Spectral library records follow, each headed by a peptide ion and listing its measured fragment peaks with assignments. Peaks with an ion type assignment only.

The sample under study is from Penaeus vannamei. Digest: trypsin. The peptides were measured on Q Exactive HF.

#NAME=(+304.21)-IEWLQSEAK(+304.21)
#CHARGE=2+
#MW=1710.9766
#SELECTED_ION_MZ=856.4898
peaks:
418.294,"1000" <b1>
451.315,"796" <y1>
547.337,"728" <b2>
733.418,"380" <b3>
846.504,"281" <b4>
738.426,"270" <y4>
159.091,"267" <immonium W>
522.356,"252" <y2>
974.562,"218" <b5>
390.298,"189" <a1>
1294.698,"170" <y8>
705.425,"161" <a3>
866.495,"142" <y5>
1165.657,"139" <y7>
519.345,"135" <a2>
979.578,"123" <y6>
848.485,"114" <y5-H2O>
849.464,"114" <y5-NH3>
102.055,"98" <immonium E>
Probability: 0.99